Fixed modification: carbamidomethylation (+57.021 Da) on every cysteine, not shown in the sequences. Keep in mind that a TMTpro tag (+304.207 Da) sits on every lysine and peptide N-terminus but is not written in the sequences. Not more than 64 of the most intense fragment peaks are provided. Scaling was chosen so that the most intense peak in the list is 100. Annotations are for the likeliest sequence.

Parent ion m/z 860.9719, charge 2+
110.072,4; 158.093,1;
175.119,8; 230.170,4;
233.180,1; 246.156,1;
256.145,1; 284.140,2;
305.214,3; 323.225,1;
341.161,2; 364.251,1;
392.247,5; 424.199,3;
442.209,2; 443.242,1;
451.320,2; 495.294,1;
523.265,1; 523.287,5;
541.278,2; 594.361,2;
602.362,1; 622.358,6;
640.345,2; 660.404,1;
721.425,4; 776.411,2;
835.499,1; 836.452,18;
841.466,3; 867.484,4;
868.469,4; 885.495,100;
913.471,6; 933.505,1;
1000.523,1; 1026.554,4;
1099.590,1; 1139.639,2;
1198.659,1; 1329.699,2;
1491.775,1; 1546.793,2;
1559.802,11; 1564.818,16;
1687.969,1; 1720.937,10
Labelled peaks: 885.495 y(8), 836.452 b(5), 1720.937 precursor, 175.119 y(1), 622.358 b(3), 392.247 b(1), 523.287 b(2), 868.469 y(8)-NH3, 721.425 b(4), 867.484 y(8)-H2O, 305.214 whole tag, 541.278 internal PWGTV, 594.361 a(3), 284.140 internal PW, 442.209 internal PWGT, 341.161 internal PWG, 1329.699 y(12), 640.345 internal PWGTVV, 256.145 internal PW-CO, 246.156 y(2), 158.093 y(1)-NH3, 602.362 y(6), 933.505 b(6), 364.251 a(1), 495.294 a(2), 1000.523 y(9), 1099.590 y(10), 1198.659 y(11)
Likeliest peptide: SMVVDPWGTVVAR (confidence 99%)
Modified residues: only the fixed ones
Monoisotopic mass: 1719.9303 Da
Backbone bonds with an ion: 9 of 12
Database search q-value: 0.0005
Protein match: Deaminated glutathione amidase (NIT1, Q86X76)
Location: 272-284
Cleavage: one end was not made by the enzyme
Order taken from the database: G8-V11

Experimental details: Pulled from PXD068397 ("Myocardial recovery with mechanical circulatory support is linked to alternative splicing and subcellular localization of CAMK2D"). Organism: Homo sapiens. The digestion used trypsin. The instrument used was Q Exactive HF-X. The software merged each recognised isotope cluster into one peak at charge 1.